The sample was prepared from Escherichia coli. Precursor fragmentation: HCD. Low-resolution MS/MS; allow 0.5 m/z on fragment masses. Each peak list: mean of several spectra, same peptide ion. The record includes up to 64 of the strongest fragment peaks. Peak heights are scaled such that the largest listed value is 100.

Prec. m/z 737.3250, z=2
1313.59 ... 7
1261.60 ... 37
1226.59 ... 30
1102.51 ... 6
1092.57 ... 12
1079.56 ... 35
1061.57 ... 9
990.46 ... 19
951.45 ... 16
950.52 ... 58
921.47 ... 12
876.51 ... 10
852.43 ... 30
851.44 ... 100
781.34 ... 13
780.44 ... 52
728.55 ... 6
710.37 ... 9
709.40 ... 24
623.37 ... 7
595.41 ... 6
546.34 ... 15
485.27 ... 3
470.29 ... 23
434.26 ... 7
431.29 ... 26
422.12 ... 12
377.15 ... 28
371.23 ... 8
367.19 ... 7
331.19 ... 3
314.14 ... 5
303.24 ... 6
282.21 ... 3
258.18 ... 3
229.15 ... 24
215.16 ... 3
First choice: C(cam)SFEVAAYDQGAR
Match confidence: near certain
Modified residues: carbamidomethylation on C1; Formula: C62H92N18O22S; Monoisotopic mass: 1472.6354 Da
Fragment ions: y2-NH3 (229.15) | y3 (303.24) | a3 (367.19) | b3-H2O (377.15) | y4 (431.29) | y5 (546.34) | a5 (595.41) | b5 (623.37) | y6 (709.40) | y6 isotope (710.37) | parent-H2O++ (728.55) | y7 (780.44) | y7 isotope (781.34) | y8 (851.44) | y8 isotope (852.43) | y9 (950.52) | y9 isotope (951.45) | y10-H2O (1061.57) | y10 (1079.56) | y11 (1226.59) | y12 (1313.59)